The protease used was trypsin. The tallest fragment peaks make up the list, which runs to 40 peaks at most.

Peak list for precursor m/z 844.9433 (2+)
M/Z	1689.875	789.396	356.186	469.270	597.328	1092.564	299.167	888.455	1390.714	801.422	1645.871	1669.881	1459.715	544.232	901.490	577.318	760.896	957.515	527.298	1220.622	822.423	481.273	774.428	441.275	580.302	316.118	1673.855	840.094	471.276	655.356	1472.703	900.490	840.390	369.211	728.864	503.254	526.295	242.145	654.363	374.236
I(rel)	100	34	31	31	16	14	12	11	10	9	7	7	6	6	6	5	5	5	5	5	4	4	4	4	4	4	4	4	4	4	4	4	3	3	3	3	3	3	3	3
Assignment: [Carbamidomethyl]-IQGIGAGFVPDTLDTK
Assignment confidence: 75%
Next best: none found
Fragment matches:
789.396 y7
356.186 b3
469.270 b4
597.328 b6
1092.564 y10
299.167 b2
888.455 y8
1390.714 y14
801.422 b8
577.318 y5
1220.622 y12
580.302 b6-NH3
900.490 b9
526.295 b5
654.363 b7